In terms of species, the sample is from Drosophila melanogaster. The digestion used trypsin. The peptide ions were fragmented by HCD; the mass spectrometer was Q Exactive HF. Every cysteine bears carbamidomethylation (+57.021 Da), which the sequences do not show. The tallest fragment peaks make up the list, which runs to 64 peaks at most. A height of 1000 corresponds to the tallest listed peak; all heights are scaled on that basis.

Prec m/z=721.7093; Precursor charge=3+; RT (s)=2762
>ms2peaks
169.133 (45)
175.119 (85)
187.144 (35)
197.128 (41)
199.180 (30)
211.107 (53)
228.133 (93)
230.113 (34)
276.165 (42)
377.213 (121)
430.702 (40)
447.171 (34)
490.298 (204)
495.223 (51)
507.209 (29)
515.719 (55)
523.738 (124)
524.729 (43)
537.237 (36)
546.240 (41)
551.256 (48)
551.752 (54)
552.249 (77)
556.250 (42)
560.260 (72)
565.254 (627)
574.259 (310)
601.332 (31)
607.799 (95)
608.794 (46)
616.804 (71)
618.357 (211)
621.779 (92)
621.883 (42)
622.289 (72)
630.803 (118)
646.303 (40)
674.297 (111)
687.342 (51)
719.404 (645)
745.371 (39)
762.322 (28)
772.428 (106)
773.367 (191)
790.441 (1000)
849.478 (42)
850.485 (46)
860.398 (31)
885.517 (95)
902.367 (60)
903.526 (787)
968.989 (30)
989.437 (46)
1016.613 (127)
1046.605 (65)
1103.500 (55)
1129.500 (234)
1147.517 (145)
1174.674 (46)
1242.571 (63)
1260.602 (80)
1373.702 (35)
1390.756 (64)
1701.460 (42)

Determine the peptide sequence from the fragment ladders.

The precursor, m/z 721.7093 with charge state 3+, has neutral mass 2162.106 Da.

We read the y series from the C-terminus, starting from water plus a proton (19.018):
y1 175.119: +156.101 = R
y2 276.165: +101.046 = T
y3 377.213: +101.048 = T
y4 490.298: +113.085 = L/I
y5 618.357: +128.059 = Q
y6 719.404: +101.047 = T
y7 790.441: +71.037 = A
y8 903.526: +113.085 = L/I
y9 1016.613: +113.087 = L/I
y11 1174.674: +158.061 = maybe A + S, or G + T; order not shown
y13 1390.756: +216.082 = maybe D + T, or E + S; order not shown
The gap from the last y ion to the whole peptide (MH+) is 772.36, which corresponds to a gap that this step does not resolve

b ions read from the N-terminal end; the starting point is a proton (1.007):
b2 228.133: +227.126 = maybe A + R, or L/I + N, or Q + V; order not shown
b(n) 537.237: +309.104 = a gap that this step does not resolve
b(n) 674.297: +137.060 = H
b(n) 773.367: +99.070 = V
b(n) 860.398: +87.031 = S
b(n) 989.437: +129.039 = E
b(n) 1147.517: +158.080 = maybe A + S, or G + T; order not shown
b(n) 1260.602: +113.085 = L/I

What the steps support is [gap 227.126][gap 309.104]HVSE[gap 158.080]LLATQLTTR; they leave the rest open. I and L are not distinguished.

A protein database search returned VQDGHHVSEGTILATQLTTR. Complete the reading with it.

The gap of 227.126 is VQ, calculated 227.127.
The gap of 309.104 is DGH, calculated 309.107.
The gap of 158.080 is GT, calculated 158.069.
Its calculated mass is 2162.108 Da, and the precursor gives 2162.106.

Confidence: 0.99
Peak assignments: 175.119 = y_1, 276.165 = y_2, 377.213 = y_3, 490.298 = y_4, 618.357 = y_5, 719.404 = y_6, 790.441 = y_7, 903.526 = y_8, 1016.613 = y_9, 1174.674 = y_11, 1390.756 = y_13, 228.133 = b_2, 537.237 = b_5, 674.297 = b_6, 773.367 = b_7, 860.398 = b_8, 430.702 = b_8^2+, 989.437 = b_9, 495.223 = b_9^2+, 523.738 = b_10^2+, 1147.517 = b_11, 574.259 = b_11^2+, 1260.602 = b_12, 630.803 = b_12^2+, 687.342 = b_13^2+, 601.332 = y_5-17, 772.428 = y_7-18, 885.517 = y_8-18, 211.107 = b_2-17, 1129.500 = b_11-18, 565.254 = b_11-18^2+, 1242.571 = b_12-18, 622.289 = b_12-17^2+, 646.303 = a_6, 745.371 = a_7, 230.113 = int(TQ), 447.171 = int(DGHH)